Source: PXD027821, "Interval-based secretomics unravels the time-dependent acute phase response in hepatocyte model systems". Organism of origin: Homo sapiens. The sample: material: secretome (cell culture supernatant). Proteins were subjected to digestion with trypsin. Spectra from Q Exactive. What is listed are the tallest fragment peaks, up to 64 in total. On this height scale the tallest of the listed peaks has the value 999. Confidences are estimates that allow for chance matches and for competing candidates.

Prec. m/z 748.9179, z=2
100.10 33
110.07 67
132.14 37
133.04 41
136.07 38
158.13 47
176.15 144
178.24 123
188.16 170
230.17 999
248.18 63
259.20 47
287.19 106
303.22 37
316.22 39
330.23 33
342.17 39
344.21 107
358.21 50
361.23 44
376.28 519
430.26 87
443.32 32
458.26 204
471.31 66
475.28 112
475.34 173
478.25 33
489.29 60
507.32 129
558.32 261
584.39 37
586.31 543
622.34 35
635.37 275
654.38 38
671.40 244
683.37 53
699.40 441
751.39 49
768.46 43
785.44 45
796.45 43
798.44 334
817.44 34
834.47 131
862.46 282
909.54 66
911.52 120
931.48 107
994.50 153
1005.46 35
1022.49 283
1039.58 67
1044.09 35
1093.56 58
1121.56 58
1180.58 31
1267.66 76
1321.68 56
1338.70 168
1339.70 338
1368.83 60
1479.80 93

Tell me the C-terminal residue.
Lysine, i.e. K.

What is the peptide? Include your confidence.
[TMT6plex]-GGNQLYC[Carbamidomethyl]VK[TMT6plex] (99%)

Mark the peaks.
230.17 -> cleaved tag | 259.20 -> a1 | 287.19 -> b1 | 316.22 -> a2 | 344.21 -> b2 | 376.28 -> y1 | 430.26 -> a3 | 458.26 -> b3 | 475.34 -> y2 | 558.32 -> a4 | 586.31 -> b4 | 635.37 -> y3 | 671.40 -> a5 | 699.40 -> b5 | 798.44 -> y4 | 834.47 -> a6 | 862.46 -> b6 | 911.52 -> y5 | 994.50 -> a7 | 1005.46 -> b7-NH3 | 1022.49 -> b7 | 1039.58 -> y6 | 1093.56 -> a8 | 1121.56 -> b8

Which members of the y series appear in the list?
y1, y2, y3, y4, y5 and y6.

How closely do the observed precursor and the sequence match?
The expected m/z is 748.9184, making the error -0.7 ppm.